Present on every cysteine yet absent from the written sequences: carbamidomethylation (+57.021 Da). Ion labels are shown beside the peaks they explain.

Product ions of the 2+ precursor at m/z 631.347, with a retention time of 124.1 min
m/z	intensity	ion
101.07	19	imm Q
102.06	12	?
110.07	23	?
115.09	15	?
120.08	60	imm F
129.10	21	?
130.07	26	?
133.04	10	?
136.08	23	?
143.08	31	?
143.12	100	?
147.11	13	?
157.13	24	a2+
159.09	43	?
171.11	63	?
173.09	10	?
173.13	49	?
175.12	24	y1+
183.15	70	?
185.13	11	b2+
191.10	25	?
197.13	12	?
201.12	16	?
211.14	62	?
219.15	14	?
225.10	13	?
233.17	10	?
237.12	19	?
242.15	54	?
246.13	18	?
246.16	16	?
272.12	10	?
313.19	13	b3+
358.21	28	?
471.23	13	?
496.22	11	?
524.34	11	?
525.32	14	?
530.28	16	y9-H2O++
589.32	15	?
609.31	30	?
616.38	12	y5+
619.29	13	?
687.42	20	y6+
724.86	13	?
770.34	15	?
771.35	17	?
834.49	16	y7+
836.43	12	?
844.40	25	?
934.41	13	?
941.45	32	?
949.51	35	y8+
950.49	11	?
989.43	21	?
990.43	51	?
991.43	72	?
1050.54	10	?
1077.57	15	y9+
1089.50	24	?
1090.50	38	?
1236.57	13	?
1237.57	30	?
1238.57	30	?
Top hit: ALQDFAQVTLR - 90%
Modified residues: none | Intensity explained: 17% | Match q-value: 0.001 | Measured neutral mass: 1260.679 Da | Peptide ends: one end was not made by the enzyme

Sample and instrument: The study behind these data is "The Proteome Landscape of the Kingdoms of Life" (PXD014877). Peptides were produced with trypsin as the protease. Fragmentation was carried out by HCD, with Q Exactive as the instrument.